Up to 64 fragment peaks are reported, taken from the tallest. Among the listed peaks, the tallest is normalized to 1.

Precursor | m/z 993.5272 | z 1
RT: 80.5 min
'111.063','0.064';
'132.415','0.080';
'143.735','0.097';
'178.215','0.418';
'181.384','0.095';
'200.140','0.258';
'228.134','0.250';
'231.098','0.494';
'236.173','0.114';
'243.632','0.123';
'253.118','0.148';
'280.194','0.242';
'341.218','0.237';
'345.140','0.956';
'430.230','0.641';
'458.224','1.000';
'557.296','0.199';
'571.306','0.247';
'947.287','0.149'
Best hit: TENIIVASF (99%)
PTMs: none; Formula: C45H72N10O15; Monoisotopic mass: 992.5179 Da; Share of listed intensity explained: 73%; From protein: Dipeptidyl peptidase 4 (DPP4, P27487); Position in protein: 570-578; Taxon: Homo sapiens; Residues whose order the peaks leave open: T1-E2, V6-A7, S8-F9
Fragment matches: 200.140 internal NI-28, 228.134 internal NI, 231.098 b(2), 253.118 y(2), 341.218 internal NII, 345.140 b(3), 430.230 a(4), 458.224 b(4), 571.306 b(5)

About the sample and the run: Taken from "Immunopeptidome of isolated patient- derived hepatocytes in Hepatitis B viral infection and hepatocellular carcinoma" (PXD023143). Species sampled: Homo sapiens. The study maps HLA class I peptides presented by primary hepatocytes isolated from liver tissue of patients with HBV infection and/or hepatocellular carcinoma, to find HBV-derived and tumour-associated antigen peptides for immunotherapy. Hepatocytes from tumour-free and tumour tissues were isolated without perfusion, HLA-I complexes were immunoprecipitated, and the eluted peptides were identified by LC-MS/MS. Sample details: extract: HLA-I bound peptides (immunoprecipitation). The workflow contained no protease digestion step. Measured on Orbitrap Fusion Lumos (HCD).